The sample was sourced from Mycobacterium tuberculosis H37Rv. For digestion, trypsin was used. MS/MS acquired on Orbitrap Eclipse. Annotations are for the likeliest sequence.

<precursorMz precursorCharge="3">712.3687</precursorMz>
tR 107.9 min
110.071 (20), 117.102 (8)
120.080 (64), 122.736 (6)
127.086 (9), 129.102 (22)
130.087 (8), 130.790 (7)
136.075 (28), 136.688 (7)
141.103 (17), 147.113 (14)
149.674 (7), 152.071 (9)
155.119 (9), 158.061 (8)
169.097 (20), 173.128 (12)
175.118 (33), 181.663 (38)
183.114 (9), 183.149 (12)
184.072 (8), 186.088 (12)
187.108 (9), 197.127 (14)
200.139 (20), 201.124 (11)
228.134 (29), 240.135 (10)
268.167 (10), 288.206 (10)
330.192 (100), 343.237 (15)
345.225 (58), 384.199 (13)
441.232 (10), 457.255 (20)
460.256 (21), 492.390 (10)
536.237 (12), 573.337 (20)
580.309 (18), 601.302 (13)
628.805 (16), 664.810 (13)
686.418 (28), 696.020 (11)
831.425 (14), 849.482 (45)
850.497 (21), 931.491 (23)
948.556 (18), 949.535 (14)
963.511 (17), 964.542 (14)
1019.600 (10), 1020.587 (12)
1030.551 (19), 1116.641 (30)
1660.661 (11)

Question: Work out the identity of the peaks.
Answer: 175.118 -> y1, 288.206 -> y2, 345.225 -> y3, 460.256 -> y4, 573.337 -> y5, 686.418 -> y6, 849.482 -> y7, 948.556 -> y8, 1019.600 -> y9, 1116.641 -> y10, 228.134 -> b2, 200.139 -> a2, 268.167 -> internal PAV, 120.080 -> immonium F, 136.075 -> immonium Y

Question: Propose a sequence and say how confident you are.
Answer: VQFQSGGNNSPAVYLLDGLR - 0.99